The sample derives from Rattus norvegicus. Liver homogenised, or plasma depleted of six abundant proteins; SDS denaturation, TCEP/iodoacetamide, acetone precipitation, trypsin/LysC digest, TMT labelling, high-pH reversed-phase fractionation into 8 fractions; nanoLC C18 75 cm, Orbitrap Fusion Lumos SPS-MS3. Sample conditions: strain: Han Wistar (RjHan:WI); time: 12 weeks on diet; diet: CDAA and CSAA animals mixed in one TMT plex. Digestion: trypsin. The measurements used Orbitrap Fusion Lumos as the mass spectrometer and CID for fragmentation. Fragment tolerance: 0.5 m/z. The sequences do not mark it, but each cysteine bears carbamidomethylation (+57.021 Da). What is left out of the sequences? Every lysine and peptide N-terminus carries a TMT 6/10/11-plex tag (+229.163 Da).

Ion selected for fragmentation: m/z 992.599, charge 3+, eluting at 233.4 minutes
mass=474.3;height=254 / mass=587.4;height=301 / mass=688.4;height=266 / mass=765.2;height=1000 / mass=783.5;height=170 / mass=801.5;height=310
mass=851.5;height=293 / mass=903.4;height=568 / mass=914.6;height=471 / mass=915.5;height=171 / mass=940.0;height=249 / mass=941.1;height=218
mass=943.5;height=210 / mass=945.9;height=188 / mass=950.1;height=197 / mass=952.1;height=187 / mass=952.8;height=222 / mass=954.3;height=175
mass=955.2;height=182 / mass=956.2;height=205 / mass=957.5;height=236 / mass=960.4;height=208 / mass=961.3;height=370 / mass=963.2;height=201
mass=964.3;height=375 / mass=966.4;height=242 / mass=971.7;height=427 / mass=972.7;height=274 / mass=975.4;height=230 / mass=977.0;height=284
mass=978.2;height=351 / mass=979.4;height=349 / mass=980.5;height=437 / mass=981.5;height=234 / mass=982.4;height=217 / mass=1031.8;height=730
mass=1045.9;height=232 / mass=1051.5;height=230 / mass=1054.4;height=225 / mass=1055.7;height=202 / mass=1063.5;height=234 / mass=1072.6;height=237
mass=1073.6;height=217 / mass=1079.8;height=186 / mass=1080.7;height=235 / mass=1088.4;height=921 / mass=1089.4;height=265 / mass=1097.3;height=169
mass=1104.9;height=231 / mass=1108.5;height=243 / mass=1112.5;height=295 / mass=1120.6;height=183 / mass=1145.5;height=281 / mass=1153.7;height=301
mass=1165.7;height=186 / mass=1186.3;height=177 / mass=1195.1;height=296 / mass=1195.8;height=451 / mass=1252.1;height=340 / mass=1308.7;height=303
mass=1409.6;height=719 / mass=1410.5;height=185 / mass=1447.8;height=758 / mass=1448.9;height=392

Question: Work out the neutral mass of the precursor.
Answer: Taking the proton mass 1.00728 off the m/z and then multiplying by 3 gives 2974.775 Da.

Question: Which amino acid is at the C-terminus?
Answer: Lysine (K)

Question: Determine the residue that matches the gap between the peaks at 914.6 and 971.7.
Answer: The separation is 57.1, consistent with glycine (G) at residue mass 57.0.

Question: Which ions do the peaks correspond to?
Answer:
474.3	b2
587.4	b3
688.4	b4
765.2	b10++
783.5	b5-H2O
801.5	b5
851.5	y5
903.4	y12++
914.6	b6
915.5	b6 13C
952.8	y13++
954.3	b14-H2O++
963.2	b14++
971.7	b7
972.7	b7 13C
1031.8	y15++
1063.5	b16++
1072.6	b8
1088.4	y16++
1153.7	b9-H2O
1165.7	y8
1186.3	y18-H2O++
1195.1	y18++
1252.1	y19++
1308.7	y20++
1447.8	y11
1448.9	y11 13C

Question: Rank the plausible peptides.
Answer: MLITIIGTVKPNANSITLNFK
Assignment confidence: 0.99

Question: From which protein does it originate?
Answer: Galectin-3 (Lgals3, P08699), residues 142 to 162; number of other genes with the same peptide: 2.